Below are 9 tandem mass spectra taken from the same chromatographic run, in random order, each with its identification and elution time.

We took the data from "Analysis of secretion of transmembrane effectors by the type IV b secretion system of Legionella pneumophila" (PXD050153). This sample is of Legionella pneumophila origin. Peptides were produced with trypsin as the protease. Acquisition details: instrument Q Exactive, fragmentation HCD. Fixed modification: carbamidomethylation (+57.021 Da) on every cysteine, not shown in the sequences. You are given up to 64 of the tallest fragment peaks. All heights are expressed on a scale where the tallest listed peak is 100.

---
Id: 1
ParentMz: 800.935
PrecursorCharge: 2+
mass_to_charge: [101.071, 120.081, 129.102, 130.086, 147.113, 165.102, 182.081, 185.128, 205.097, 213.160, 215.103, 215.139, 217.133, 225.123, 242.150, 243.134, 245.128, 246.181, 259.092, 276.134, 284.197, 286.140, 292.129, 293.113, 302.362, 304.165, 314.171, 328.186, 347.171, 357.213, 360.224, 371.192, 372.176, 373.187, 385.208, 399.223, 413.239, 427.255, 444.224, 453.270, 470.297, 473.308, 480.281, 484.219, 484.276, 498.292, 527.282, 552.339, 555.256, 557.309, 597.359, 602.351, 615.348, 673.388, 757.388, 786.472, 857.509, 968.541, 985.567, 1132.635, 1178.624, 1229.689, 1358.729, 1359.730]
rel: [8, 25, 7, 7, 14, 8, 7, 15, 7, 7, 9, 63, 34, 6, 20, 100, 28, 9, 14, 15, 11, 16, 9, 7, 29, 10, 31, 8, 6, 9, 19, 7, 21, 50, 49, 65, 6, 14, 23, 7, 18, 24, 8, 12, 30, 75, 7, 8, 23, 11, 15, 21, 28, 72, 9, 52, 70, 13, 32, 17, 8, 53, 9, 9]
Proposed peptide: IQ(+0.98)EPFQAIAELNVK 95%
Fragment matches: y1 at 147.113; y2 at 246.181; y3 at 360.224; y4 at 473.308; y5 at 602.351; y6 at 673.388; y7 at 786.472; y8 at 857.509; y9 at 985.567; y10 at 1132.635; y11 at 1229.689; y11++ at 615.348; y12 at 1358.729; b2 at 243.134; b3 at 372.176; y1-H2O at 129.102; y1-NH3 at 130.086; y9-NH3 at 968.541; b2-H2O at 225.123; a2 at 215.139; internal AI at 185.128; internal PF-CO at 217.133; internal PF at 245.128; internal Q(+0.98)E at 259.092; internal FQ at 276.134; internal IAE at 314.171; internal FQA at 347.171; internal PFQ at 373.187; internal AIAE at 385.208; internal IAEL at 427.255; internal PFQA at 444.224; internal PFQAI at 557.309; immonium Q at 101.071; immonium F at 120.081; y12 iso1 at 1359.730
RT (min): 44.8

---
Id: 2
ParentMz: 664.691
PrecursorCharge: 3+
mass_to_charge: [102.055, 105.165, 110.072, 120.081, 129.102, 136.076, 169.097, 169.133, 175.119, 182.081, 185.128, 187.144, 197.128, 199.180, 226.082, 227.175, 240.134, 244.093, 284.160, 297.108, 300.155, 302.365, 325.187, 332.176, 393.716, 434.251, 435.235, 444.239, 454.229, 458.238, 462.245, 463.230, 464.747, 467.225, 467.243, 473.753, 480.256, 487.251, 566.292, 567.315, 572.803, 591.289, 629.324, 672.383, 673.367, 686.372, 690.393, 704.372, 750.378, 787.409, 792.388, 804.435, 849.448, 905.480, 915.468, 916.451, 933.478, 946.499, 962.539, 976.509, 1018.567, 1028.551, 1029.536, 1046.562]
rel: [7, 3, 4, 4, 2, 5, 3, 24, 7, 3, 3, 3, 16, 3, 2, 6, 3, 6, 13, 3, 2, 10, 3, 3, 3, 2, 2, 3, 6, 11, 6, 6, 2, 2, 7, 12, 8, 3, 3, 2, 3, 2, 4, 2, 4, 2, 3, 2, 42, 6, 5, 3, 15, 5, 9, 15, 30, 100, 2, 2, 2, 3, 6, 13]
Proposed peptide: QTLHPINEIPVSPVYER 99%
Fragment matches: y1 at 175.119; y3 at 467.225; y4 at 566.292; y5++ at 332.176; y6 at 750.378; y7 at 849.448; y8 at 946.499; y8++ at 473.753; b4 at 480.256; b6 at 690.393; b7 at 804.435; b8 at 933.478; b8++ at 467.243; b9 at 1046.562; y8-H2O++ at 464.747; b3-H2O at 325.187; b4-H2O at 462.245; b4-NH3 at 463.230; b6-H2O at 672.383; b6-NH3 at 673.367; b7-NH3 at 787.409; b7-H2O++ at 393.716; b8-H2O at 915.468; b8-NH3 at 916.451; b8-H2O++ at 458.238; b9-H2O at 1028.551; b9-NH3 at 1029.536; a8 at 905.480; a9 at 1018.567; internal PV-CO at 169.133; internal PV at 197.128; internal NE-H2O at 226.082; internal NE at 244.093; internal PVS at 284.160; internal PINE at 454.229; internal PINEI at 567.315; immonium E at 102.055; immonium H at 110.072; immonium Y at 136.076
RT (min): 30.2

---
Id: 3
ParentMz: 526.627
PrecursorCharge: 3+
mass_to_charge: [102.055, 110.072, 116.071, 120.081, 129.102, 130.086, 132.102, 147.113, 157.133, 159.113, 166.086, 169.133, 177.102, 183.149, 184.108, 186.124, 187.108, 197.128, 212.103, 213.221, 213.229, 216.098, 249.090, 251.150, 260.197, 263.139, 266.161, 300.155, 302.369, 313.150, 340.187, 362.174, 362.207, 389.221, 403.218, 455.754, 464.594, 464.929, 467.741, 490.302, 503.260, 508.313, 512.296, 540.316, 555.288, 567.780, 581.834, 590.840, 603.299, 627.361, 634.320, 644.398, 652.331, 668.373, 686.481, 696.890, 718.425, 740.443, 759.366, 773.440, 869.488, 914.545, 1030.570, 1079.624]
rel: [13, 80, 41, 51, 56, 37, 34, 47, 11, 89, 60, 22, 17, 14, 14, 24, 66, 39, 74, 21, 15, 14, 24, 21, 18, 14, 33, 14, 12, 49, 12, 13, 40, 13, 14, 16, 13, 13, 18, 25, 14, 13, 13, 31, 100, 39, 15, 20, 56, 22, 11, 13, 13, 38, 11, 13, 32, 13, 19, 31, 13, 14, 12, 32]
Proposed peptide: SVRPDIHEAEALLK 99%
Fragment matches: y1 at 147.113; y2 at 260.197; y6 at 644.398; y7 at 773.440; y8++ at 455.754; y9++ at 512.296; y12+++ at 464.594; b2 at 187.108; b5 at 555.288; b6 at 668.373; b7++ at 403.218; b8++ at 467.741; b9++ at 503.260; b10++ at 567.780; b11++ at 603.299; y1-H2O at 129.102; y1-NH3 at 130.086; a2 at 159.113; immonium E at 102.055; immonium H at 110.072; y12+++ iso1 at 464.929
RT (min): 28.4

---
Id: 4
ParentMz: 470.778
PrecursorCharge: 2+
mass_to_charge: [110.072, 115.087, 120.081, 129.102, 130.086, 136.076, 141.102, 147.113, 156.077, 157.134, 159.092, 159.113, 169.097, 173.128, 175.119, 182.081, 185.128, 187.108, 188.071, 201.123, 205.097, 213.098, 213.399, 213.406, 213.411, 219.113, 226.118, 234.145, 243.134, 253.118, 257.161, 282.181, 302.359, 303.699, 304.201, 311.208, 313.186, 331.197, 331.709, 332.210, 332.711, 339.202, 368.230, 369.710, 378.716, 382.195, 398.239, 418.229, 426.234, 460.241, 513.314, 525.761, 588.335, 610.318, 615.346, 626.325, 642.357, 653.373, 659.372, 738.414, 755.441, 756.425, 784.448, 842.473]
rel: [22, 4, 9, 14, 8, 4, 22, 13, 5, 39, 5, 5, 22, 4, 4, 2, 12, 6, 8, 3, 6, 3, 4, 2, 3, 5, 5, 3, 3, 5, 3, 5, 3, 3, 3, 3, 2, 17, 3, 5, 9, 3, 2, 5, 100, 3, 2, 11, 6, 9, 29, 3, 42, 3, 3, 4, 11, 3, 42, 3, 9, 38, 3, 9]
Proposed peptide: ALPAGLSPSK 99%
Fragment matches: y1 at 147.113; y2 at 234.145; y3 at 331.197; y4 at 418.229; y6 at 588.335; y7 at 659.372; y8 at 756.425; y8++ at 378.716; b2 at 185.128; b3 at 282.181; y1-H2O at 129.102; y1-NH3 at 130.086; y3-H2O at 313.186; y8-H2O at 738.414; y8-H2O++ at 369.710; a2 at 157.134; internal PA-CO at 141.102; internal PA at 169.097; internal LS-CO at 173.128; internal LS at 201.123; internal PAG at 226.118; internal LPAG at 339.202; internal PAGLS at 426.234
RT (min): 18.8

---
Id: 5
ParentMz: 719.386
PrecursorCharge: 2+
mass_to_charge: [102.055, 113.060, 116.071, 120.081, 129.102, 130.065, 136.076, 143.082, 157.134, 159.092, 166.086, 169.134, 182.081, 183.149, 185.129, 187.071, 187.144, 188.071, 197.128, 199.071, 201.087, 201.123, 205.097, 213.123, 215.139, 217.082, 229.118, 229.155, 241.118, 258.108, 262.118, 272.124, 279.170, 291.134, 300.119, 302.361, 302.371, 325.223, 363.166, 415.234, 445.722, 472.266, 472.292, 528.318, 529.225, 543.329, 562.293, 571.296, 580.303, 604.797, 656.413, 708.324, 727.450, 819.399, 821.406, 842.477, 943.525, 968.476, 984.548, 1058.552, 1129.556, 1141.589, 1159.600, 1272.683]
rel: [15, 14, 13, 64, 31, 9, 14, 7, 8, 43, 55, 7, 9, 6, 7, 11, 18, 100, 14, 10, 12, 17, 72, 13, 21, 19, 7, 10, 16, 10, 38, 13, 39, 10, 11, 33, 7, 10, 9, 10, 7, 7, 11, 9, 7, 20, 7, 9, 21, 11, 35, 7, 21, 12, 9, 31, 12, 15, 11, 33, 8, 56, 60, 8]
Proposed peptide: KPVFAIADTDTLF 99%
Fragment matches: y1 at 166.086; y2 at 279.170; b3 at 325.223; b4 at 472.292; b5 at 543.329; b6 at 656.413; b7 at 727.450; b8 at 842.477; b9 at 943.525; b9++ at 472.266; b10 at 1058.552; b11 at 1159.600; b11++ at 580.303; b12 at 1272.683; b11-H2O at 1141.589; b11-H2O++ at 571.296; internal PVFA at 415.234; internal PVFAI at 528.318; immonium F at 120.081
RT (min): 45.9

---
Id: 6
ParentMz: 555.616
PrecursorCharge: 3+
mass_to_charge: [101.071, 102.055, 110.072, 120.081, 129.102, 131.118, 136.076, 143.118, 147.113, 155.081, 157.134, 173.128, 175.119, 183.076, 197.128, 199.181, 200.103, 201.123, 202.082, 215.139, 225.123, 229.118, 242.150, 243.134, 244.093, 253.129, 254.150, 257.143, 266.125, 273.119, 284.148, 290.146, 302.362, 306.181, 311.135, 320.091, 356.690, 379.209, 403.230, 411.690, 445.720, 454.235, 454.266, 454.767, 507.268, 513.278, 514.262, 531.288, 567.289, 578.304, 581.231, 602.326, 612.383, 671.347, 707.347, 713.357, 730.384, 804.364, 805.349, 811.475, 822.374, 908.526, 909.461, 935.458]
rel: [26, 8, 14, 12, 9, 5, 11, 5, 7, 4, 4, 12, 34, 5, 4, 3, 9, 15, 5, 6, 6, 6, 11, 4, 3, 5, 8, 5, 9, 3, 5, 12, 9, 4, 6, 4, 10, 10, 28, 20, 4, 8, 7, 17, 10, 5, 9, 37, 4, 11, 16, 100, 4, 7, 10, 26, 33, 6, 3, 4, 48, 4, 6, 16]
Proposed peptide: LQHQAEDLQAQLN(+0.98)R 99%
Fragment matches: y1 at 175.119; y2 at 290.146; y3 at 403.230; y4 at 531.288; y5 at 602.326; y6 at 730.384; b2 at 242.150; b3 at 379.209; b4 at 507.268; b5 at 578.304; b6 at 707.347; b7 at 822.374; b7++ at 411.690; b8 at 935.458; y2-NH3 at 273.119; y4-H2O at 513.278; y4-NH3 at 514.262; y6-NH3 at 713.357; b2-NH3 at 225.123; b7-H2O at 804.364; b7-NH3 at 805.349; internal QA at 200.103; internal DL-CO at 201.123; internal DL at 229.118; internal QH at 266.125; immonium Q at 101.071; immonium E at 102.055; immonium H at 110.072
RT (min): 18.7

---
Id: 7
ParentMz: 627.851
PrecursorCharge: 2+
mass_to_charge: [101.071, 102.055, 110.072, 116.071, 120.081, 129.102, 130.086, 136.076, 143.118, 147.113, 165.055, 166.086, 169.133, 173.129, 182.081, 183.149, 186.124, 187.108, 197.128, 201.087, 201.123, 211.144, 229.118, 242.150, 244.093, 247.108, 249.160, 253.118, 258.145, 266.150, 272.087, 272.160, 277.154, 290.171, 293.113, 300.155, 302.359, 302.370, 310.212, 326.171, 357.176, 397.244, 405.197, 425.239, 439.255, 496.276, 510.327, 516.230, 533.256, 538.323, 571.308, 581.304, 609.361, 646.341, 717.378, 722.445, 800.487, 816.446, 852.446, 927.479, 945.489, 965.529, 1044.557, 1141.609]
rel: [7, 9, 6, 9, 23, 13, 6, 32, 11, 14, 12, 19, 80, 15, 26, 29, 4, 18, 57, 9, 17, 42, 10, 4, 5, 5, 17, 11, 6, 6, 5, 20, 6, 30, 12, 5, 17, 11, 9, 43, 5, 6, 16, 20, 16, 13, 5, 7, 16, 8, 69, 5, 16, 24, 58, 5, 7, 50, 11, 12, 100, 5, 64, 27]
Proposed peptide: IPVEVALQDE(+14.02)K 90%
Fragment matches: y1 at 147.113; y2 at 290.171; y3 at 405.197; y4 at 533.256; y5 at 646.341; y6 at 717.378; y7 at 816.446; y8 at 945.489; y9 at 1044.557; y10 at 1141.609; y10++ at 571.308; b2 at 211.144; b3 at 310.212; b4 at 439.255; b5 at 538.323; b6 at 609.361; b7 at 722.445; b9 at 965.529; y1-H2O at 129.102; y1-NH3 at 130.086; y2-H2O at 272.160; y4-NH3 at 516.230; y8-H2O at 927.479; a2 at 183.149; a5 at 510.327; internal PV-CO at 169.133; internal PV at 197.128; internal VE-CO at 201.123; internal VE at 229.118; internal LQ at 242.150; internal QD at 244.093; internal EVA at 300.155; internal PVE at 326.171; internal LQD at 357.176; internal PVEV at 425.239; internal PVEVA at 496.276; immonium Q at 101.071; immonium E at 102.055
RT (min): 30.1

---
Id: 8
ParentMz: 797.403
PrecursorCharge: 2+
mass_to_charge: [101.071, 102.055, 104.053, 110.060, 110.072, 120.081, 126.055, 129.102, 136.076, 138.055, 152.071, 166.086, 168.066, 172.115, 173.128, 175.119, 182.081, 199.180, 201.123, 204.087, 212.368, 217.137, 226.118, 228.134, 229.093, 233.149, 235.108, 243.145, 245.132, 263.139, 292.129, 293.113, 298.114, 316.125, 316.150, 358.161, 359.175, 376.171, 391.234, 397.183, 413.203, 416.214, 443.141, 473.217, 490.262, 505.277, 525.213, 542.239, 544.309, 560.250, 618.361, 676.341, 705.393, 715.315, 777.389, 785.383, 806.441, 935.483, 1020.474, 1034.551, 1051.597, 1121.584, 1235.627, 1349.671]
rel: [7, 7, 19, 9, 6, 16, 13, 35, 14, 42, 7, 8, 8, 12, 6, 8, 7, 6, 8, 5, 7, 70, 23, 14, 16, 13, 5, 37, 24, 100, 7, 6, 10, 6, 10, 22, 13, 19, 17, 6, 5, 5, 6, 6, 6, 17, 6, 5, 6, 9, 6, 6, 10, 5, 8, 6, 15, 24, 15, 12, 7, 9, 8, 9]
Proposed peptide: MLNNSVETSINKPF 99%
Fragment matches: y1 at 166.086; y2 at 263.139; y3 at 391.234; y4 at 505.277; y5 at 618.361; y6 at 705.393; y7 at 806.441; y8 at 935.483; y9 at 1034.551; y10 at 1121.584; y11 at 1235.627; y12 at 1349.671; b2 at 245.132; b3 at 359.175; b4 at 473.217; b5 at 560.250; b5-H2O at 542.239; a2 at 217.137; internal SI-CO at 173.128; internal SI at 201.123; internal LN at 228.134; internal NN at 229.093; internal NK at 243.145; internal NNS-H2O at 298.114; internal NNS at 316.125; internal SVE at 316.150; internal TSIN at 416.214; immonium E at 102.055; immonium M at 104.053; immonium F at 120.081
RT (min): 30.4

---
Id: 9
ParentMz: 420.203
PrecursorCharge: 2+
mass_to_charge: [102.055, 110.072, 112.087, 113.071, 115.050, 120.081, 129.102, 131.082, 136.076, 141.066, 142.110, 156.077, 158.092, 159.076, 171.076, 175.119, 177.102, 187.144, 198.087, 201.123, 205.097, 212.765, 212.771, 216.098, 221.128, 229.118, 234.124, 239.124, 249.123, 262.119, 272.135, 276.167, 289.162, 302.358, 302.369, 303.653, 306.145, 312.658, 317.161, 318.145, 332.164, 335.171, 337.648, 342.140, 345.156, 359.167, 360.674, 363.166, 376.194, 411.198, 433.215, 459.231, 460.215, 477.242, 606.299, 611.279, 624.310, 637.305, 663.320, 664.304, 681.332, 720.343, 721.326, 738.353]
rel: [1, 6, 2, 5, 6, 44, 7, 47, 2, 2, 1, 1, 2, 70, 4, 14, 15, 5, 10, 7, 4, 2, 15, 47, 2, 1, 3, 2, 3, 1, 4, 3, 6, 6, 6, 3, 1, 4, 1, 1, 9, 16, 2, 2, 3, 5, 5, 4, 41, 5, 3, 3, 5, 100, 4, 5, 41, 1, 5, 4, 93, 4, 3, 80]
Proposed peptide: TGGFTSNR 99%
Fragment matches: y1 at 175.119; y2 at 289.162; y3 at 376.194; y4 at 477.242; y4++ at 239.124; y5 at 624.310; y5++ at 312.658; y6 at 681.332; y7 at 738.353; b2 at 159.076; b3 at 216.098; b4 at 363.166; y1-NH3 at 158.092; y2-NH3 at 272.135; y3-NH3 at 359.167; y4-H2O at 459.231; y4-NH3 at 460.215; y5-H2O at 606.299; y5-H2O++ at 303.653; y6-H2O at 663.320; y6-NH3 at 664.304; y6-H2O++ at 332.164; y7-H2O at 720.343; y7-NH3 at 721.326; y7-H2O++ at 360.674; b2-H2O at 141.066; b3-H2O at 198.087; b4-H2O at 345.156; a2 at 131.082; a4 at 335.171; p-H2O++ at 411.198; internal GG at 115.050; internal GF-CO at 177.102; internal GF at 205.097; internal FT-CO at 221.128; internal FT at 249.123; internal GGF at 262.119; internal GFT at 306.145; immonium R-NH3 at 112.087; immonium F at 120.081
RT (min): 9.1